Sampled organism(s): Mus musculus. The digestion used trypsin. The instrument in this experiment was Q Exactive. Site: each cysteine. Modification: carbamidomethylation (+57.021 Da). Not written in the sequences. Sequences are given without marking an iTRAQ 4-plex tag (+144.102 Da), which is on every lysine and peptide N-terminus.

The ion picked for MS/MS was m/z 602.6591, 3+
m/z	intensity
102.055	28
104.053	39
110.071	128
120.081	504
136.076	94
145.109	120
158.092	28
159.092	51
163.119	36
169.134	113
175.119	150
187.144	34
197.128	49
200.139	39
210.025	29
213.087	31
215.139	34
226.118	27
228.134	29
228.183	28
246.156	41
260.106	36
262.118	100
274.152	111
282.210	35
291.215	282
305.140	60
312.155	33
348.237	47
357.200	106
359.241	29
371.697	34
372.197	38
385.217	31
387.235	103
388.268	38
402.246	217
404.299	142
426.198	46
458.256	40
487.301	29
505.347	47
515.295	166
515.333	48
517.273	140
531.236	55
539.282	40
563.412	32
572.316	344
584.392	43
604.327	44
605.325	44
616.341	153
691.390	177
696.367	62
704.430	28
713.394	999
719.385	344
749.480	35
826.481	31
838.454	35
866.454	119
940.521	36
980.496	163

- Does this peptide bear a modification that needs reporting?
  None.

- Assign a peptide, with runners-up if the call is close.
  EIQGFFNIPVDNLR, probability 99%

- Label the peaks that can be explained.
  175.119  y1+
402.246  y3+
517.273  y4+
616.341  y5+
713.394  y6+
357.200  y6++
826.481  y7+
940.521  y8+
274.152  b1+
387.235  b2+
515.295  b3+
572.316  b4+
719.385  b5+
866.454  b6+
980.496  b7+
158.092  y1-NH3+
385.217  y3-NH3+
696.367  y6-NH3+
246.156  a1+
359.241  a2+
487.301  a3+
691.390  a5+
838.454  a6+
169.134  internal PV-CO
197.128  internal PV
200.139  internal NI-CO
228.134  internal NI
262.118  internal FN
312.155  internal PVD
426.198  internal PVDN
539.282  internal PVDNL
102.055  immonium E
120.081  immonium F
145.109  intact tag

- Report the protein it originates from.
  Phosphoribosyl pyrophosphate synthase-associated protein 2 (Prpsap2, Q8R574), residues 151 to 164.

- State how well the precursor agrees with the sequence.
  Calculation gives m/z 602.6604, hence an error of -2.2 ppm.